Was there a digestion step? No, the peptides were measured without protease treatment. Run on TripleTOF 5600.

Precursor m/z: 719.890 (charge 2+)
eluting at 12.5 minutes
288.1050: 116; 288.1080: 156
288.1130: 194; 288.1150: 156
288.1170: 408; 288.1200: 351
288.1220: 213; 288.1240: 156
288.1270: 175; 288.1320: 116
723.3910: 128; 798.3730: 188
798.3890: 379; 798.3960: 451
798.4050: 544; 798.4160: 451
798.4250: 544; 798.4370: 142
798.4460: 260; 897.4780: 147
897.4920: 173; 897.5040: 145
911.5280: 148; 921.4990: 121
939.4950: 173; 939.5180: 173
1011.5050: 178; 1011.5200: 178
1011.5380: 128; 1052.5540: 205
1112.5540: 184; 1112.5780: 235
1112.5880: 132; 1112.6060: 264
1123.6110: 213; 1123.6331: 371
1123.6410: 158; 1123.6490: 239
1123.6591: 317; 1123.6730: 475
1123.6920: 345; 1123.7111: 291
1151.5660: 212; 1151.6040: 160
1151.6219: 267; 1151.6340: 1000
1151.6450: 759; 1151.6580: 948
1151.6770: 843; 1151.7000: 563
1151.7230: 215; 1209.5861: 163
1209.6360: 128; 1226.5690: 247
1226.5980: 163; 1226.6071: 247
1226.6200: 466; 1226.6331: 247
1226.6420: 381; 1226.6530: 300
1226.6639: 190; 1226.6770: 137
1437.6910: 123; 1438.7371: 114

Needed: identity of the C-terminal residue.
That is glycine (G).

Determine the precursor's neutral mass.
First m/z − 1.00728, then × 2: 1437.765 Da.

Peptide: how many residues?
Number of residues: 14.

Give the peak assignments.
- 288.1200: y3 +PDG
- 798.4050: y8
- 897.4780: y9 +V
- 1011.5200: y10 +N
- 1112.5780: y11 +T
- 1226.6071: y12 +N
- 1052.5540: b10
- 1151.6580: b11 +V
- 1209.5861: y12-17
- 1123.6591: a11

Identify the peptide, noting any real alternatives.
IVNTNVPRASVPDG
Chance of being right: 99%

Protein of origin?
Macrophage migration inhibitory factor (MIF, P14174), residues 5 to 18.